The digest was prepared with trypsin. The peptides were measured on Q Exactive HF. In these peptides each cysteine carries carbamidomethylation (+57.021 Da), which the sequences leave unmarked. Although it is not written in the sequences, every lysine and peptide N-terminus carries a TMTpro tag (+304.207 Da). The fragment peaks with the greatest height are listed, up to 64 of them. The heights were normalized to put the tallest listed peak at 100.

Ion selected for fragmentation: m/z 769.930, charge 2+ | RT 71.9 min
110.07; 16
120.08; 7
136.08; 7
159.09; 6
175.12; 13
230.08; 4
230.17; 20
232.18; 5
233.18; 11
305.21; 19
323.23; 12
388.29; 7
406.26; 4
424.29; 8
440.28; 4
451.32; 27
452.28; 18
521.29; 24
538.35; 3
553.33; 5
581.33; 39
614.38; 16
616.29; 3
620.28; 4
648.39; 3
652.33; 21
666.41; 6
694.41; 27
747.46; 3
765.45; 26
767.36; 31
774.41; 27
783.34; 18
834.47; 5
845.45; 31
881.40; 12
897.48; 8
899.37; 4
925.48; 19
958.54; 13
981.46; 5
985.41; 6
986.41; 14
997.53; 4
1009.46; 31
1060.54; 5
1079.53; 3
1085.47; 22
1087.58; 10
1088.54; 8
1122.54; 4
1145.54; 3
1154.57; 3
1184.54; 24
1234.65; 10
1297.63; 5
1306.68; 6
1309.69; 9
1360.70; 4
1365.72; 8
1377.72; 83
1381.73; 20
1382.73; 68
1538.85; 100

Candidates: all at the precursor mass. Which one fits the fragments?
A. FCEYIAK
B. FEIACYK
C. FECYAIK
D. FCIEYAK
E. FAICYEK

Choose B, FEIACYK.

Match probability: 0.99
Identified fragments:
m/z 120.08: immonium F
m/z 136.08: immonium Y
m/z 305.21: cleaved tag
m/z 424.29: a1
m/z 451.32: y1
m/z 452.28: b1
m/z 553.33: a2
m/z 581.33: b2
m/z 614.38: y2
m/z 666.41: a3
m/z 694.41: b3
m/z 765.45: b4
m/z 774.41: y3
m/z 845.45: y4
m/z 897.48: a5
m/z 925.48: b5
m/z 958.54: y5
m/z 1060.54: a6
m/z 1087.58: y6
m/z 1088.54: b6
m/z 1538.85: precursor
Probably mixed in: TDMDNQIVVSDYAQMDR, charge 3, m/z 769.03; its peaks: y1 175.12, b2 521.29, y5 620.28, b3 652.33, b4 767.36, y6 783.34, b5 881.40, y8 985.41, b6 1009.46, b7 1122.54